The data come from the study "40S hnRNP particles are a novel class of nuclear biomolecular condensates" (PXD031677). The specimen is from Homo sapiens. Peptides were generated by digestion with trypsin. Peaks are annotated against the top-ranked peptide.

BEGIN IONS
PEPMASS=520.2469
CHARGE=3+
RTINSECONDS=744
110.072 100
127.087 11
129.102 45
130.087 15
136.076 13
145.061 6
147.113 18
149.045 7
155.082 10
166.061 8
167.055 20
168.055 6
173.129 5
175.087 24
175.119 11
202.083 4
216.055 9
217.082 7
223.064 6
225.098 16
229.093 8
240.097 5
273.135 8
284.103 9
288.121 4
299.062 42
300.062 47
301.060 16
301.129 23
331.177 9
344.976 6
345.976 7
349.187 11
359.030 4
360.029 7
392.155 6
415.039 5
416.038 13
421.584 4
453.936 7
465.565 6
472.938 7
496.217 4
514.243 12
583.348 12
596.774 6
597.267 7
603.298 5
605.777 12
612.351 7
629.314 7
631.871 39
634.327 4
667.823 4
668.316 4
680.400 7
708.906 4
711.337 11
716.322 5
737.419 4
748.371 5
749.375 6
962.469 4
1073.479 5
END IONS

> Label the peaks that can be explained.
147.113 y1
349.187 y2
962.469 y7
603.298 y10^2+
667.823 y11^2+
711.337 y12^2+
225.098 b2
496.217 b5
597.267 b6
605.777 b11^2+
129.102 y1-18
130.087 y1-17
331.177 y2-18
596.774 b11-18^2+
514.243 prec-18^3+
288.121 int. SEA
110.072 H immonium

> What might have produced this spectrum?
HSEAATAQREEW[+15.9949]K (confidence 90%)

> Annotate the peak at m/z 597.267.
m/z: 597.267 | Ion: b6 | Description: the first 6 residues (HSEAAT), charge 1+

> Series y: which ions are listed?
y1, y2, y7, y10, y11 and y12.